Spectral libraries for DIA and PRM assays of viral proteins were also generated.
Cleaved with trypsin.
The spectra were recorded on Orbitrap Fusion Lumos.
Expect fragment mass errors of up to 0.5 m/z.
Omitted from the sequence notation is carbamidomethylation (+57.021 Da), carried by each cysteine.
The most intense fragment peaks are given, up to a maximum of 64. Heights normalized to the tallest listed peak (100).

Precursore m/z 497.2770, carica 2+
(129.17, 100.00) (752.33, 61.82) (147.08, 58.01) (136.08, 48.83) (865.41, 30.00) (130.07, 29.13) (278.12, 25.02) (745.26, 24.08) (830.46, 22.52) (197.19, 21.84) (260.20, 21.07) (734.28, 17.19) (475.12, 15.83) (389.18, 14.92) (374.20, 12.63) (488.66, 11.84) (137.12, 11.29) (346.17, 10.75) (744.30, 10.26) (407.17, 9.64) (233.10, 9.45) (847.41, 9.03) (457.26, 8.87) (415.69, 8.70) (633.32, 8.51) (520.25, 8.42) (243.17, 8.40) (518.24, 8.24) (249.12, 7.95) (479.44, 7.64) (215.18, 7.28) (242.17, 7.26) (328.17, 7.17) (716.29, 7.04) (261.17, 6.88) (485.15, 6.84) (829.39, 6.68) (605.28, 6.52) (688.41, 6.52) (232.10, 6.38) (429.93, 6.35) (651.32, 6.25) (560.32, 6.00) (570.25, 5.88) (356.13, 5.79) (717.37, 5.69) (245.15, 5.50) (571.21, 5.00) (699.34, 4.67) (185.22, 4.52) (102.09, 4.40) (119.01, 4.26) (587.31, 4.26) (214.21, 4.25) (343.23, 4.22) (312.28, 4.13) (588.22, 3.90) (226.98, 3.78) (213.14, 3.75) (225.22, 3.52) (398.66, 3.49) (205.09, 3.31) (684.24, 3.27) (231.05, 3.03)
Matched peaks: {"y1 +K": 147.08, "y2 +M": 278.12, "y3 +E": 407.17, "y4 +L": 520.25, "y5 +M": 651.32, "y6 +T": 752.33, "y7 +I": 865.41, "b2 +KI": 242.17, "b3 +T": 343.23, "b5 +ML": 587.31, "b6 +E": 716.29, "b7 +M": 847.41, "y1-18": 129.17, "y2-18": 260.20, "y3-18": 389.18, "y5-18": 633.32, "y6-18": 734.28, "b2-17": 225.22, "b4-17": 457.26, "b5-17": 570.25, "b6-17": 699.34, "b7-18": 829.39, "b7-17": 830.46, "a2": 214.21, "a6": 688.41}
Suggested sequence: KITMLEMK
ID confidence: very strong, 99%
Modified residues: none
Molecular formula: C43H80N10O12S2
Explained intensity: 56%
Backbone bonds with an ion: 7 of 7
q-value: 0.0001
Measured neutral mass: 992.539 Da
Stretches of unproven order: none